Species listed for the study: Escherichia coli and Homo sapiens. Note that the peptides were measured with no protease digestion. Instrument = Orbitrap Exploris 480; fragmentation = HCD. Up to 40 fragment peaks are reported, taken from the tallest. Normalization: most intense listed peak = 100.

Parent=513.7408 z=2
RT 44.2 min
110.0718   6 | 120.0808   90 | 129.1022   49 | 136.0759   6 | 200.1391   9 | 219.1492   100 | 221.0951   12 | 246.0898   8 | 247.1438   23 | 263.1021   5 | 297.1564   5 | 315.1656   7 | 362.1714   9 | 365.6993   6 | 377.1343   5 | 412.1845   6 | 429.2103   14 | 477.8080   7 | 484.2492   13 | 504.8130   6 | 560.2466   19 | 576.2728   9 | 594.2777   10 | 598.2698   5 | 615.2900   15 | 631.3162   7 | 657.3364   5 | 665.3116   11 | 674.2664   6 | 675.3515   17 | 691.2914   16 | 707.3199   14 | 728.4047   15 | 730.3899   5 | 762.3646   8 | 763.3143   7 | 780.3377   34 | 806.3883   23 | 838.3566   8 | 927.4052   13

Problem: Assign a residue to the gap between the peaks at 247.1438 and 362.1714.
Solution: The residue matching the gap of 115.0276 is aspartate (D), residue mass 115.0269.

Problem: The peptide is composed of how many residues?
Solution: Number of residues: 9.

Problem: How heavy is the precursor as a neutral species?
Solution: 1025.467 Da = 2 × (m/z − 1.00728).

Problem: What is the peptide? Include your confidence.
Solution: VFDAKNMMA
Confidence: 99%

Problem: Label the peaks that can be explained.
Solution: 219.1492 a2, 120.0808 Imm-F, 780.3377 y7, 806.3883 b7, 247.1438 b2, 675.3515 b6, 429.2103 int. DAKN, 927.4052 y8, 221.0951 y2, 665.3116 y6, 594.2777 y5, 362.1714 b3, 200.1391 int. AK, 246.0898 int. NM, 315.1656 int. DAK, 763.3143 y7-NH3, 657.3364 b6-H2O, 377.1343 int. NMM, 263.1021 int. FD

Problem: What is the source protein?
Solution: Tubulin beta chain (TUBB, P07437, Homo sapiens), residues 293 to 301.

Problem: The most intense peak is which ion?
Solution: m/z 219.1492: a2, the first 2 residues (VF), charge 1+, minus CO.

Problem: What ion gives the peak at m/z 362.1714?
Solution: m/z 362.1714 is labelled b3, which refers to the first 3 residues (VFD), charge 1+.